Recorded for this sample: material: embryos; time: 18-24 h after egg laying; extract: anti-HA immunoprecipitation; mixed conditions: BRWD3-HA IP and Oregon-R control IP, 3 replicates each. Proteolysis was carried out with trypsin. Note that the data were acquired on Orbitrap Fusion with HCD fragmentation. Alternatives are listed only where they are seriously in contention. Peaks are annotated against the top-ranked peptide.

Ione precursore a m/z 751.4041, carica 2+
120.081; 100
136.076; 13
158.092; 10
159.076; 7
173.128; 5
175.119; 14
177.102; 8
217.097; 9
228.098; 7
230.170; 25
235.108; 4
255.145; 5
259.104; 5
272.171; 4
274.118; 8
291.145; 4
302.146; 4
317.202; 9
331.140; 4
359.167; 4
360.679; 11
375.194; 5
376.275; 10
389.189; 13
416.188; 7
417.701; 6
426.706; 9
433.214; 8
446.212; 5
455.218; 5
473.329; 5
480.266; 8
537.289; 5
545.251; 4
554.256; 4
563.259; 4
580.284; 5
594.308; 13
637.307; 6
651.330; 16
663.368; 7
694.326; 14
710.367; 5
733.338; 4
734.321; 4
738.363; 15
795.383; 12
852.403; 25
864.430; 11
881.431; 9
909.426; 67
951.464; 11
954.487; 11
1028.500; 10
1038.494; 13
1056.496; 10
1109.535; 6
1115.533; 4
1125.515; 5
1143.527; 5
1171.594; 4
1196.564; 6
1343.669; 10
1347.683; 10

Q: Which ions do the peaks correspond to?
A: 175.119 (y1 +R), 272.171 (y2 +P), 1171.594 (y9), 663.368 (b4), 954.487 (b6 +YQ), 158.092 (y1-NH3), 255.145 (y2-NH3), 120.081 (F immonium), 136.076 (Y immonium), 230.170 (tag ion)

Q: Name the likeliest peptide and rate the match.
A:
1) (tmt)-TGQFYQIYPR: firm